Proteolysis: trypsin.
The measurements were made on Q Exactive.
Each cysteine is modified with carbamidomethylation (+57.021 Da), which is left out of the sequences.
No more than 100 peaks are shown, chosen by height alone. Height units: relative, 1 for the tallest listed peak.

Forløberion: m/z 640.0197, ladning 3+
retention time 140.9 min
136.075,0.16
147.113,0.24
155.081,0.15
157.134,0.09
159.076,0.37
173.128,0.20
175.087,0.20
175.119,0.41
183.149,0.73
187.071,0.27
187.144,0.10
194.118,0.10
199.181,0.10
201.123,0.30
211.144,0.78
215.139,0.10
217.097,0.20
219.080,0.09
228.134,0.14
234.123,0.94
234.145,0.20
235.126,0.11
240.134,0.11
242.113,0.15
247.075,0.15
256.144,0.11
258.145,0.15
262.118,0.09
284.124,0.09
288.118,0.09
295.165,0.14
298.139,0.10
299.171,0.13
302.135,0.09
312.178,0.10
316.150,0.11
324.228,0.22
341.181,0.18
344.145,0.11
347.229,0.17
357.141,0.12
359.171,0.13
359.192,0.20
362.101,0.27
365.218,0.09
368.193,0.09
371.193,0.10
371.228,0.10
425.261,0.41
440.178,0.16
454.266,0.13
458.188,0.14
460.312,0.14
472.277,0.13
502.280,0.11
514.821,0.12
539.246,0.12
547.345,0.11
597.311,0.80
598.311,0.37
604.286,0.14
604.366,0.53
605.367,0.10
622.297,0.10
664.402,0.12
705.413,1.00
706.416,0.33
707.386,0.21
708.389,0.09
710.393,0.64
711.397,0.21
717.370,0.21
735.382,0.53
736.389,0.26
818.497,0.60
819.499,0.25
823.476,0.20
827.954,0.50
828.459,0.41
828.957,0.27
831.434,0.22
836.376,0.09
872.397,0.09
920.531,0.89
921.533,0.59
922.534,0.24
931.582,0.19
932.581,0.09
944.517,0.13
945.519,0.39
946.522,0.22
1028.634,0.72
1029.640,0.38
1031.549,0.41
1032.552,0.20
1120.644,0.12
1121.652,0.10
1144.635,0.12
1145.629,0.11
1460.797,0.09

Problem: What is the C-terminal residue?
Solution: Lysine, K.

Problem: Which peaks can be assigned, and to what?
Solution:
| m/z | ion |
|---|---|
| 147.113 | y1 |
| 234.145 | y2 |
| 347.229 | y3 |
| 460.312 | y4 |
| 547.345 | y5 |
| 604.366 | y6 |
| 705.413 | y7 |
| 818.497 | y8 |
| 931.582 | y9 |
| 1028.634 | y10 |
| 514.821 | y10 2+ |
| 187.071 | b2 |
| 288.118 | b3 |
| 357.141 | b4-H2O |
| 458.188 | b5-H2O |
| 872.397 | b9-H2O |
| 159.076 | a2 |
| 240.134 | int GSI-H2O |
| 258.145 | int GSI |
| 284.124 | int VDS-H2O |
| 298.139 | int TVD-H2O |
| 302.135 | int VDS |
| 316.150 | int TVD |
| 324.228 | int LPL |
| 359.192 | int ITGS |
| 371.228 | int GSII |
| 605.367 | y6 isotope |
| 706.416 | y7 isotope |
| 819.499 | y8 isotope |
| 932.581 | y9 isotope |
| 1029.640 | y10 isotope |

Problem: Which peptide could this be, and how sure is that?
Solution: DATSTVDSLPLITGSIISK
Est. probability: 0.99